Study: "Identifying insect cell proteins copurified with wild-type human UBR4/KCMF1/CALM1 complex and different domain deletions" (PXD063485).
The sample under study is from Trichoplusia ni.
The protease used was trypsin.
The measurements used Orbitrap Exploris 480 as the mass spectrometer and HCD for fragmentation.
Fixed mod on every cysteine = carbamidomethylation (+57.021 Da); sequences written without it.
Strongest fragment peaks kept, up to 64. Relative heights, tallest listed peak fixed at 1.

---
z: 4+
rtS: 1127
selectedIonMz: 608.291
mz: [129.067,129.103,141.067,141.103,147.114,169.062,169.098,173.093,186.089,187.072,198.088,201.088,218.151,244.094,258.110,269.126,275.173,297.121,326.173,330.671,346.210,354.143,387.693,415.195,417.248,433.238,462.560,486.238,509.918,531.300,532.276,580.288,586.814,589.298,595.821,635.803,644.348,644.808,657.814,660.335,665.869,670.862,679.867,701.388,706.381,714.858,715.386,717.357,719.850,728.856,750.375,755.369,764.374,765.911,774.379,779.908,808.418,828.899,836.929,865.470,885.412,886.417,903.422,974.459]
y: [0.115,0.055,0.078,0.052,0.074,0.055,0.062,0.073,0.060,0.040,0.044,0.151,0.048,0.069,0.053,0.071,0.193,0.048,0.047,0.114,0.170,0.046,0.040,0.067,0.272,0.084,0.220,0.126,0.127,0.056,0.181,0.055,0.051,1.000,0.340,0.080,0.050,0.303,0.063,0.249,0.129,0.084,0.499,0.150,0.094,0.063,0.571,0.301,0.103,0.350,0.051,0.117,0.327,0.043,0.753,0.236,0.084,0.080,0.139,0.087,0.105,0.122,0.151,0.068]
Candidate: EERPRKS[Phospho]PVEPAAEGGAGDAAGAK [0.85]
Modifications: phosphorylation on S7 | Elemental formula: C97H161N32O39P | Calculated monoisotopic mass: 2429.1336 Da | Share of listed intensity explained: 88% | Bonds covered: 16 of 23 | Species: Trichoplusia ni
Annotated peaks:
- GA internal, 129.067
- y1-H2O, 129.103
- PA-CO internal, 141.103
- y1, 147.114
- EG-H2O internal, 169.062
- PA internal, 169.098
- AE-CO internal, 173.093
- GGA internal, 186.089
- EG internal, 187.072
- AE internal, 201.088
- y2, 218.151
- EGG internal, 244.094
- AEG internal, 258.110
- y3, 275.173
- PVE internal, 326.173
- y8++, 330.671
- y4, 346.210
- y10++, 387.693
- b3, 415.195
- y5, 417.248
- b7-H3PO4++, 433.238
- b11+++, 462.560
- b12+++, 486.238
- b13+++, 509.918
- b9-H3PO4++, 531.300
- y6, 532.276
- b9++, 580.288
- y7, 589.298
- b10-H3PO4++, 595.821
- b10-H2O++, 635.803
- b11-H3PO4++, 644.348
- b10++, 644.808
- y8, 660.335
- b12-H3PO4++, 679.867
- b13-H3PO4++, 715.386
- y9, 717.357
- b12-H2O++, 719.850
- b12++, 728.856
- b13-H2O++, 755.369
- b13++, 764.374
- y10, 774.379
- b14-H3PO4++, 779.908
- b15-H3PO4++, 808.418
- b14++, 828.899
- b16-H3PO4++, 836.929
- b7-H3PO4, 865.470
- y11-H2O, 885.412
- y11, 903.422
- y12, 974.459